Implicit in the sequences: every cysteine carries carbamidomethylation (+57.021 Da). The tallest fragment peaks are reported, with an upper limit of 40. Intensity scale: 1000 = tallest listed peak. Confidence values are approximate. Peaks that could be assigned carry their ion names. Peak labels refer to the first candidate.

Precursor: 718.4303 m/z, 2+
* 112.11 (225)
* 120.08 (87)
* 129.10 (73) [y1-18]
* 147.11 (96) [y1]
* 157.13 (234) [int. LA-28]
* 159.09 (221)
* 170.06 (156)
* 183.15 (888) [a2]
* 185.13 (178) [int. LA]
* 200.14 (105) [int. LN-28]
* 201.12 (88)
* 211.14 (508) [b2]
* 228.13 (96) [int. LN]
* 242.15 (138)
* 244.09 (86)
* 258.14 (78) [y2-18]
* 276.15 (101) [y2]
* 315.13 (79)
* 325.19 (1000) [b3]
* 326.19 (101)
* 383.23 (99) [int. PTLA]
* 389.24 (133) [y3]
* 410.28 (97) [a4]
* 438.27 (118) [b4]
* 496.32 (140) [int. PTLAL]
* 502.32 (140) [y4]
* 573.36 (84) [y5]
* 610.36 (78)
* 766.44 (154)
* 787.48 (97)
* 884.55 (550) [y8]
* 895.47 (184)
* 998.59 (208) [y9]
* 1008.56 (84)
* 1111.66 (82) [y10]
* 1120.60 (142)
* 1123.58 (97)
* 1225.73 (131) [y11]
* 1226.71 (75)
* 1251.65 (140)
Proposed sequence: [Delta:H(2)C(2)]-ALNLNPTLALIEK
Chance of being right: 80%
Competing matches: none of these, 20%
Observed mass: 1434.846 Da

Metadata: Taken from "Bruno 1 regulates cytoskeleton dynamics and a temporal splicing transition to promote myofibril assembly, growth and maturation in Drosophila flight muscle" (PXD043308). Sampled organism(s): Drosophila melanogaster. Sample details: material: flight muscle. Proteins were cut into peptides with trypsin. Instrument: Q Exactive HF; fragmentation: HCD.